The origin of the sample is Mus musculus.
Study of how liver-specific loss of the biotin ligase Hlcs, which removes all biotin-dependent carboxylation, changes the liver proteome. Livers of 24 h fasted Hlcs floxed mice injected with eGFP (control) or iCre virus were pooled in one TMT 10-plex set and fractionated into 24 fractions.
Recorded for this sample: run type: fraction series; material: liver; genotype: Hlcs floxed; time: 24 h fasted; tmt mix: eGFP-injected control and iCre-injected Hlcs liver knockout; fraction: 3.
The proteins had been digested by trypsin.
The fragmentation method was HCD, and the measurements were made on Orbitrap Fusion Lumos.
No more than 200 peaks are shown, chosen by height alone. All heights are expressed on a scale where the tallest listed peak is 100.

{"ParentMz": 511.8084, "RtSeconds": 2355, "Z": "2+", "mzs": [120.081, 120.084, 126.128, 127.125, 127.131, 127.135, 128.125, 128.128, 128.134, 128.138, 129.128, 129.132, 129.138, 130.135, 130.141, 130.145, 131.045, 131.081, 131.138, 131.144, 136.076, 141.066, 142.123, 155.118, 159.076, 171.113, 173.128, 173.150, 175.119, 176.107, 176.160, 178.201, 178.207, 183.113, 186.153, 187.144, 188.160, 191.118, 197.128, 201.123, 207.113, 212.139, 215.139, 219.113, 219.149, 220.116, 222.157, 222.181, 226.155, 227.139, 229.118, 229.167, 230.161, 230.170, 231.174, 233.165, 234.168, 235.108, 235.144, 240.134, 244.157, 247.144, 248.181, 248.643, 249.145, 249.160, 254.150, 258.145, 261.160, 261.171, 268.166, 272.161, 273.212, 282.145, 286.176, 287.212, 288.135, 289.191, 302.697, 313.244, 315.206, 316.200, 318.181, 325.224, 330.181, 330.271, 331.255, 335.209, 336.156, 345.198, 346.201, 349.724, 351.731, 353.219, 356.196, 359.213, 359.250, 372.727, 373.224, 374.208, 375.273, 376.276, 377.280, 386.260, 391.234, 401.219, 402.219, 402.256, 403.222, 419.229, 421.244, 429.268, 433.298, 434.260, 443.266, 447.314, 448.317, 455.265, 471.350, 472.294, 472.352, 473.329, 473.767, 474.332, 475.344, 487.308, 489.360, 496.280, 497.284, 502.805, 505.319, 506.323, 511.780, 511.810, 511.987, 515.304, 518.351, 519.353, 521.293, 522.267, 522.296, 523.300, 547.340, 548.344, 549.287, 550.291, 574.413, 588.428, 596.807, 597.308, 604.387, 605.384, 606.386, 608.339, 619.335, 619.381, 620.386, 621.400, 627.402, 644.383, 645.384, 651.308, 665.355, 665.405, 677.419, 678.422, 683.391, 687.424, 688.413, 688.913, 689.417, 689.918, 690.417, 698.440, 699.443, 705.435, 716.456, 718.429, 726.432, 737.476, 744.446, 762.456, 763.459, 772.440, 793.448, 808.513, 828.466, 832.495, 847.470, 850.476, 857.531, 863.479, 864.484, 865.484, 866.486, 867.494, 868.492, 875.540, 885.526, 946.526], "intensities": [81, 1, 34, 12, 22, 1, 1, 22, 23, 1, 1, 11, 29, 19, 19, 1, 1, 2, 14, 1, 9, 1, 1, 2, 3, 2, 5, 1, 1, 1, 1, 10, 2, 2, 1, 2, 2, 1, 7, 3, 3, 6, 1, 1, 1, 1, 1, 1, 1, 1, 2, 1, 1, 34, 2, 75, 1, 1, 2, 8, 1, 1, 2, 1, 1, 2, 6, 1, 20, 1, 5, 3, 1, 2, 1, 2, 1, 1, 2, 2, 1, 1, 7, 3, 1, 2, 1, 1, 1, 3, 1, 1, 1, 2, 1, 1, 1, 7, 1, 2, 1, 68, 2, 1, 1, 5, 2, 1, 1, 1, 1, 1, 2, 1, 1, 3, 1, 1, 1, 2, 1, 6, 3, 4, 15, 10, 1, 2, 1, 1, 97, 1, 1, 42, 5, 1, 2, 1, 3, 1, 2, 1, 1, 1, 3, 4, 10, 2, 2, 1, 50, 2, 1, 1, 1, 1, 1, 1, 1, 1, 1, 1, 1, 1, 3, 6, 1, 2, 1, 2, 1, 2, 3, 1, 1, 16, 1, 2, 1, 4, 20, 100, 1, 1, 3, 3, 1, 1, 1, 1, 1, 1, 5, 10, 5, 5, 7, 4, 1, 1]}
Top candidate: FLGTVEK(tmt)
Estimated probability: 99%
Other possibilities: none close
Modified residues: a TMT 6/10/11-plex tag on K7; Elemental formula: C45[13C]4H80N9[15N]O13; Error: +1.1 ppm; Protein's organism: Mus musculus; Measured neutral mass: 1021.602 Da; Order taken from the database: none
Assigned peaks: 120.08 [imm F] | 126.13 [tag reporter] | 127.13 [tag reporter] | 127.13 [tag reporter] | 127.14 [tag reporter] | 128.13 [tag reporter] | 128.13 [tag reporter] | 128.13 [tag reporter] | 128.14 [tag reporter] | 129.13 [tag reporter] | 129.13 [tag reporter] | 129.14 [tag reporter] | 130.14 [tag reporter] | 130.14 [tag reporter] | 130.15 [tag reporter] | 131.08 [int(GT-CO)] | 131.14 [tag reporter] | 131.14 [tag reporter] | 141.07 [int(GT-H2O)] | 159.08 [int(GT)] | 171.11 [int(LG)] | 173.13 [int(TV-CO)] | 183.11 [int(TV-H2O)] | 201.12 [int(TV)] | 229.12 [int(VE)] | 230.17 [intact tag] | 231.17 [intact tag iso1] | 233.17 [a2] | 234.17 [a2 iso1] | 240.13 [int(GTV-H2O)] | 254.15 [int(LGT-H2O)] | 258.15 [int(GTV)] | 261.16 [b2] | 272.16 [int(LGT)] | 318.18 [b3] | 353.22 [y4 2+] | 359.25 [y1-NH3] | 372.73 [y5-H2O 2+] | 376.28 [y1] | 377.28 [y1 iso1] | 391.23 [a4] | 401.22 [b4-H2O] | 402.22 [b4-H2O iso1] | 403.22 [b4-H2O iso2] | 419.23 [b4] | 429.27 [y6-H2O 2+] | 487.31 [y2-H2O] | 502.81 [prec-H2O 2+] | 505.32 [y2] | 506.32 [y2 iso1] | 511.81 [prec 2+] | 604.39 [y3] | 687.42 [y4-H2O] | 688.41 [y4-NH3] | 705.44 [y4] | 744.45 [y5-H2O] | 762.46 [y5] | 763.46 [y5 iso1] | 857.53 [y6-H2O] | 875.54 [y6]